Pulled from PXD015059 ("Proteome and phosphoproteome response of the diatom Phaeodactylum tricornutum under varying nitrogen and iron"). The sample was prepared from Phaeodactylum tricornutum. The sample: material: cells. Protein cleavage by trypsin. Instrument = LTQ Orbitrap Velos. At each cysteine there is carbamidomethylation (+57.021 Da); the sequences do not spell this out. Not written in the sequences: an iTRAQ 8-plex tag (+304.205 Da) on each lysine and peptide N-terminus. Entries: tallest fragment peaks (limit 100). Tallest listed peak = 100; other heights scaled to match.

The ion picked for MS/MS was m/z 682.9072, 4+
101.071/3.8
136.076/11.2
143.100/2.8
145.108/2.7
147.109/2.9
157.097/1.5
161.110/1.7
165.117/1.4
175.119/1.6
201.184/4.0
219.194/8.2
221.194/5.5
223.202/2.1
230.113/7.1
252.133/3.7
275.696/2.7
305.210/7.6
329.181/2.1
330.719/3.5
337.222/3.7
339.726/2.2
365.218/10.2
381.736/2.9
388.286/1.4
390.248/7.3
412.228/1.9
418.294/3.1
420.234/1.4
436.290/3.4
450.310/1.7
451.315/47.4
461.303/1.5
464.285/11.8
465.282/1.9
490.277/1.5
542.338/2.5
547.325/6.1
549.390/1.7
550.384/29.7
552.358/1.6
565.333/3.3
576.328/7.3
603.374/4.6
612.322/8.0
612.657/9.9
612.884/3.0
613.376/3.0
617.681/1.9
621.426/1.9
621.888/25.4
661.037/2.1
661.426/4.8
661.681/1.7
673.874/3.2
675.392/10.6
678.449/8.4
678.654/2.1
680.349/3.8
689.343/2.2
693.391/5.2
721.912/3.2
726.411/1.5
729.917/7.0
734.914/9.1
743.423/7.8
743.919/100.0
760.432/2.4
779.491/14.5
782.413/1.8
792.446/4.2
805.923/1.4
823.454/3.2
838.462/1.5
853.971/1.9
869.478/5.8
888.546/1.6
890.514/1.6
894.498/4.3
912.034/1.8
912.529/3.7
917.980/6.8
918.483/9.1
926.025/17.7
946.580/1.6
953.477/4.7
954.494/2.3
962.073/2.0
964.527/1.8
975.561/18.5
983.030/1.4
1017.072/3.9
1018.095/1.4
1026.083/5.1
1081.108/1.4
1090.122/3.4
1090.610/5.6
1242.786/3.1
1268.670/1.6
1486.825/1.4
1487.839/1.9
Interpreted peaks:
101.071: imm. Q
136.076: imm. Y
230.113: int. TQ
252.133: int. PPG
275.696: y2++
305.210: whole tag
329.181: int. VTQ
339.726: y3++
365.218: int. PPGL
381.736: y4-NH3++
390.248: y4++
451.315: y1
461.303: b2
464.285: int. PPGLV
550.384: y2
565.333: int. PPGLVT
576.328: b3
612.884: y9-H2O++
613.376: y9-NH3++
621.888: y9++
661.426: y3-NH3
675.392: b4
678.449: y3
678.654: precursor-NH3++++
734.914: b8-H2O++
743.919: b8++
779.491: y4
792.446: b9++
838.462: b5
869.478: b11++
888.546: y11++
926.025: b12++
953.477: b6
975.561: b13++
1017.072: b14-H2O++
1026.083: b14++
1081.108: b15-H2O++
1090.122: b15++
1242.786: y9
1486.825: b8
1487.839: b8 M+1
Peptide matches:
1) GVDVYDTKPPGLVTQVK, high
Calculated mass: 2727.5939 Da
Cleavages seen: 13 of 16
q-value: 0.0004
From protein: ABC transporter domain-containing protein (PTTT1_LOCUS159, A0A8J9TC08)
Precursor neutral mass: 2727.600 Da
Stretches of unproven order: G1-V2, T7-K8, P10-G11